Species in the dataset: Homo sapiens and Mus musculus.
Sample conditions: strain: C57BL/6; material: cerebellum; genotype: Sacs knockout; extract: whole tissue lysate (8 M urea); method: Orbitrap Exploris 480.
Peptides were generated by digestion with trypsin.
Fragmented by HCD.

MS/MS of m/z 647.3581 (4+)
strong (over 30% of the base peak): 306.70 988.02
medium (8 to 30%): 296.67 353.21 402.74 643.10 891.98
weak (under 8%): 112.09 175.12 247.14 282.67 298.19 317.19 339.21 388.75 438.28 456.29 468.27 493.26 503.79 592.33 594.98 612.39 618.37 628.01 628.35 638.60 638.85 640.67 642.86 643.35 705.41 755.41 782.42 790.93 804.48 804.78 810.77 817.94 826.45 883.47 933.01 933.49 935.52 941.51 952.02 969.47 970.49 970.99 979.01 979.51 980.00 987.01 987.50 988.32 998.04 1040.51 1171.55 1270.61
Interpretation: QRAHVIVMAATNRPNSIDPALRR [90%]
Modifications: none
Formula: C109H188N40O31S
Theoretical neutral mass: 2585.4085 Da
Error: -2.0 ppm
Explained intensity: 87%
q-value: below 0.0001
Protein: Transitional endoplasmic reticulum ATPase (VCP, P55072)
Protein positions: 337-359
Measured neutral mass: 2585.403 Da
Marked peaks:
112.09,immonium R-NH3
175.12,y1
247.14,b4^2+
296.67,b5^2+
298.19,y5-NH3^2+
306.70,y5^2+
353.21,b6^2+
402.74,b7^2+
438.28,int. PALR
468.27,b8^2+
493.26,b4
503.79,b9^2+
592.33,b5
594.98,y16^3+
612.39,y5
628.01,y17^3+
642.86,precursor-H2O^4+
643.10,precursor-NH3^4+
643.35,precursor-NH3^4+ M+1
705.41,b6
755.41,y13^2+
782.42,y14-NH3^2+
790.93,y14^2+
804.48,b7
804.78,b22^3+
817.94,y15-NH3^2+
826.45,y15^2+
891.98,y16^2+
935.52,b8
941.51,y17^2+
979.01,b18-H2O^2+
979.51,b18-H2O^2+ M+1
988.02,b18^2+
998.04,y18^2+